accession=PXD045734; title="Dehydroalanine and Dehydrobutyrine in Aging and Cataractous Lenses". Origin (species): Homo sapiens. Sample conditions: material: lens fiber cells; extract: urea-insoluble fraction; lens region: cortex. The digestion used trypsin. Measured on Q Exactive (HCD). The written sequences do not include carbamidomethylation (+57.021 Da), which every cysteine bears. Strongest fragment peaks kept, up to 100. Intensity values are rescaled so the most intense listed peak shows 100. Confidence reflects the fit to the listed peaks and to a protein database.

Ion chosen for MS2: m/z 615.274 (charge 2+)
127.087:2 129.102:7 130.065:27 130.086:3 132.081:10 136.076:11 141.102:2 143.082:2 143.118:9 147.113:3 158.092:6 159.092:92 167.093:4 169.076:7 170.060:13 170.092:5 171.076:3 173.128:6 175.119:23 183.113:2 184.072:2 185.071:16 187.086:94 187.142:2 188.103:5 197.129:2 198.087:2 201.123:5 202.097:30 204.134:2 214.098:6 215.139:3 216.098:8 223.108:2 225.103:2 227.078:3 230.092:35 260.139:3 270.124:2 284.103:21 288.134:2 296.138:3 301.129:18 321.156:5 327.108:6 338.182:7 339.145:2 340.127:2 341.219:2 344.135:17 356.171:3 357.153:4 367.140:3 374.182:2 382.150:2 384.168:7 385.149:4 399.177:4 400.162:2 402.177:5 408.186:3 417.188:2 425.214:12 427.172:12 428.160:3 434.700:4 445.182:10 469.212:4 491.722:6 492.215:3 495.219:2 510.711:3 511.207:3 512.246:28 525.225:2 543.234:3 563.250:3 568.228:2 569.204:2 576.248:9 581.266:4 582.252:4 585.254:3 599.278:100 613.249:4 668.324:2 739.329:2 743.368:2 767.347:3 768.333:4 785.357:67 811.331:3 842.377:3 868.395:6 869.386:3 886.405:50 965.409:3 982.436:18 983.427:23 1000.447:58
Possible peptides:
* (carb)-WNTWSSSYR (probable, 85%)
Formula: C55H72N16O17
Explained intensity: 66%
Source protein: Beta-crystallin B1 (CRYBB1, P53674)
Taxon: Homo sapiens
Neutral mass: 1228.533 Da
Order taken from the database: none
Identified fragments:
175.119 → y(1)
338.182 → y(2)
425.214 → y(3)
512.246 → y(4)
599.278 → y(5)
785.357 → y(6)
886.405 → y(7)
1000.447 → y(8)
230.092 → b(1)
344.135 → b(2)
445.182 → b(3)
158.092 → y(1)-NH3
321.156 → y(2)-NH3
408.186 → y(3)-NH3
495.219 → y(4)-NH3
581.266 → y(5)-H2O
582.252 → y(5)-NH3
767.347 → y(6)-H2O
768.333 → y(6)-NH3
868.395 → y(7)-H2O
869.386 → y(7)-NH3
434.700 → y(7)-H2O++
982.436 → y(8)-H2O
983.427 → y(8)-NH3
491.722 → y(8)-H2O++
492.215 → y(8)-NH3++
327.108 → b(2)-NH3
427.172 → b(3)-H2O
428.160 → b(3)-NH3
613.249 → b(4)-H2O
202.097 → a(1)
417.188 → a(3)
188.103 → internal NT-CO
198.087 → internal NT-H2O
216.098 → internal NT
260.139 → internal TW-CO
270.124 → internal TW-H2O
288.134 → internal TW
384.168 → internal NTW-H2O
402.177 → internal NTW
136.076 → imm. Y
159.092 → imm. W